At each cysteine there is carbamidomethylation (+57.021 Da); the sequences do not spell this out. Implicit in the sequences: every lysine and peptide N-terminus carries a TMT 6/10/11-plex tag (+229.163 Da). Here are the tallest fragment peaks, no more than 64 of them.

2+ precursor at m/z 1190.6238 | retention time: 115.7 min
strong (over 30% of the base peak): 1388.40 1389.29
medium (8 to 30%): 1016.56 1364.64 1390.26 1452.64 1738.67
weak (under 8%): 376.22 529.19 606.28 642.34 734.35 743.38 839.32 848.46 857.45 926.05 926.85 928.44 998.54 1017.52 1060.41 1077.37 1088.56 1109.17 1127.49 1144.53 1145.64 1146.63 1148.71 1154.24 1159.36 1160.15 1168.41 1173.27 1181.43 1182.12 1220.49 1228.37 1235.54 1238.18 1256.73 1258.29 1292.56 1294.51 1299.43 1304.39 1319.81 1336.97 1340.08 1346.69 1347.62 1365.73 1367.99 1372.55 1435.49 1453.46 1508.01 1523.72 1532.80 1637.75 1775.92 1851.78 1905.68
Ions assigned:
b10	1364.64
y7	1016.56
y10	1452.64
y13	1738.67
y12	1637.75
b7	928.44
y11	1523.72
y8	1145.64
b8	1088.56
b9	1235.54
b3	529.19
y9	1292.56
b6	857.45
b10 isotope	1365.73
b5	743.38
b4	642.34
y7 isotope	1017.52
y1	376.22
y5	848.46
y8-H2O	1127.49
y10 isotope	1453.46
y4	734.35
y8 isotope	1146.63
Peptide call: VAEITNACFEPANQMVK [firm, 99%]
Modified residues: only the fixed ones
Monoisotopic mass: 2379.2332 Da
Explained intensity: 34%
Observed mass: 2379.233 Da
Residues the ladder does not order: V1-E3, P11-A12, Q14-V16

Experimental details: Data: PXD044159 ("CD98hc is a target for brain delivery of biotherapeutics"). The biological material was derived from Homo sapiens. The study engineers an Fc-based transport vehicle binding CD98hc (SLC3A2) to carry antibodies across the blood-brain barrier, and characterises its kinetics and biodistribution in knock-in mice and cynomolgus monkeys. These runs are TMT-multiplexed proteomics of isolated brain vessels (capillaries), likely used to profile membrane transporter targets such as CD98hc at the blood-brain barrier. The runs are two TMT sets, each split into 8 high-pH fractions. Protease: trypsin. Mass spectrometer Orbitrap Fusion, fragmentation CID. Fragment masses are of low resolution, good to about 0.5 m/z.